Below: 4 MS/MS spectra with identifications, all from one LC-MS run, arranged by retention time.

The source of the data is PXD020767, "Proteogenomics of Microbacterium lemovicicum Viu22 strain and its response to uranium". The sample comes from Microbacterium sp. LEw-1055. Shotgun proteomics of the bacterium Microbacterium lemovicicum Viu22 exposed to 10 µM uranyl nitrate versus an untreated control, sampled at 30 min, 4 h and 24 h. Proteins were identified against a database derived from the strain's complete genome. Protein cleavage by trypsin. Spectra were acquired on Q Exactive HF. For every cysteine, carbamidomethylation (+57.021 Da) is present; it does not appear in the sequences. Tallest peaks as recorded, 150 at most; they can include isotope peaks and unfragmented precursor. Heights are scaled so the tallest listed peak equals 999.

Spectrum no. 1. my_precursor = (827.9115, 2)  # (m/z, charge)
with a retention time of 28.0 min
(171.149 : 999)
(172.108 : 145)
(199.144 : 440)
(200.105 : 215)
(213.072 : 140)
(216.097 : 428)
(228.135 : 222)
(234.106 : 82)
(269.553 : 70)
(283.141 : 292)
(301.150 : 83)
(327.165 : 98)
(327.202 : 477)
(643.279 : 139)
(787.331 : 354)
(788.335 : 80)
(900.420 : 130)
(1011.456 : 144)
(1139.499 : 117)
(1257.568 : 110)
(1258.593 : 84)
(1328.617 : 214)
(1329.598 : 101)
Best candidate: VVQATQQLGSHGQSQS - 0.90
Theoretical neutral mass: 1653.8071 Da; Bond coverage: 7 of 15
Peak assignments: 171.149 a2+; 172.108 int QA-CO; 199.144 b2+; 200.105 int QA; 216.097 y2-H2O+; 228.135 int VQ; 234.106 y2+; 283.141 int QAT-H2O; 301.150 int QAT; 327.202 b3+; 643.279 y6+; 787.331 y8+; 788.335 y8+ 13C; 900.420 y9+; 1011.456 y10-NH3+; 1139.499 y11-NH3+; 1257.568 y12+; 1328.617 y13+

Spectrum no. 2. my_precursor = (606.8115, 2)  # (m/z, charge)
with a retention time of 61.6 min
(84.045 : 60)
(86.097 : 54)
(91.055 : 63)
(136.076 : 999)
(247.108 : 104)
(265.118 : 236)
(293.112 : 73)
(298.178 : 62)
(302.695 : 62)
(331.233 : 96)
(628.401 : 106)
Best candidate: EYYEPTVLAK - 0.90
Theoretical neutral mass: 1211.6074 Da; Bond coverage: 3 of 9
Peak assignments: 84.045 Imm-E-H2O; 86.097 Imm-L/I; 136.076 Imm-Y; 265.118 a2+; 293.112 b2+; 298.178 int PTV; 331.233 y3+; 628.401 y6+

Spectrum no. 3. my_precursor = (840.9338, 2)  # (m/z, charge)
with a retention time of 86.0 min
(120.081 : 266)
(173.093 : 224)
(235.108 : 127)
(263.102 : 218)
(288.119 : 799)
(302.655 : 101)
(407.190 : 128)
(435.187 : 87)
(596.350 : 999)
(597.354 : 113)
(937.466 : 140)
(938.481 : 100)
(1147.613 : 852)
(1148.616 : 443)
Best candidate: TADFVPLPEDPAGPVR - 0.90
Theoretical neutral mass: 1679.8519 Da; Bond coverage: 6 of 15
Peak assignments: 120.081 Imm-F; 173.093 b2+; 235.108 int DF-CO; 263.102 int DF; 288.119 b3+; 407.190 a4+; 435.187 b4+; 596.350 y6+; 597.354 y6+ 13C; 937.466 y9+; 1147.613 y11+; 1148.616 y11+ 13C

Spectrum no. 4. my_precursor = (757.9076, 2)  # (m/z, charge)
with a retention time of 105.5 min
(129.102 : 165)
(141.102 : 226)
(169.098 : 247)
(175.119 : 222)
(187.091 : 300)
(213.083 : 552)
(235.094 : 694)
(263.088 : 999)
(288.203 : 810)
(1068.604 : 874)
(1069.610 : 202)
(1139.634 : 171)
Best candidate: MMIAPAVELGVDLR - 0.90
Theoretical neutral mass: 1513.7997 Da; Bond coverage: 5 of 13
Peak assignments: 141.102 int AP-CO; 169.098 int AP; 175.119 y1+; 235.094 a2+; 263.088 b2+; 288.203 y2+; 1068.604 y10+; 1069.610 y10+ 13C; 1139.634 y11+